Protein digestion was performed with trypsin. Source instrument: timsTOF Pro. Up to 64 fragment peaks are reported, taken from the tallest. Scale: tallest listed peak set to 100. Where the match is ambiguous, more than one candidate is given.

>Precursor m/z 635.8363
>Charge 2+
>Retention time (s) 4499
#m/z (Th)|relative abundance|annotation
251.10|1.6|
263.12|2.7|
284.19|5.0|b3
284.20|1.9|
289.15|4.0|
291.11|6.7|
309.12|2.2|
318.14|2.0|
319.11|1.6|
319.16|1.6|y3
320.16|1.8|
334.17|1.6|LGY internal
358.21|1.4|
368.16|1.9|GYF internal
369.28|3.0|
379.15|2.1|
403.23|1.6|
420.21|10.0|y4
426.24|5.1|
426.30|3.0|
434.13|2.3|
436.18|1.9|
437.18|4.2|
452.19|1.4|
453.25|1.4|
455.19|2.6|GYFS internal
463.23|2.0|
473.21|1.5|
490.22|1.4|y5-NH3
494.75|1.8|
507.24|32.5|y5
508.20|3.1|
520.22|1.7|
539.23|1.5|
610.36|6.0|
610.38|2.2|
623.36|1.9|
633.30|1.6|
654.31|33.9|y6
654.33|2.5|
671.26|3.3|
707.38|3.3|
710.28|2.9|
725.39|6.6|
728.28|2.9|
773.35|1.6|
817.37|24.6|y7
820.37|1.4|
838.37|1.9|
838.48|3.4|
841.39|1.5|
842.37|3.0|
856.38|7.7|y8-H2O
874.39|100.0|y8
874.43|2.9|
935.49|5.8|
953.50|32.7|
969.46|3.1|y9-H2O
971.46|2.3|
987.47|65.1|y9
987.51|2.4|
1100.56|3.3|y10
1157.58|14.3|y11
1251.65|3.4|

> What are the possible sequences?
LGILGYFSTGDK (confident)

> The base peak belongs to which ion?
The ion at m/z 874.39 is y8, corresponding to the last 8 residues (GYFSTGDK), charge 1+.

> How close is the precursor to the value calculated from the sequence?
The error is -1.9 ppm, given a calculated m/z of 635.8375.

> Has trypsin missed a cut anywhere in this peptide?
No missed cleavages.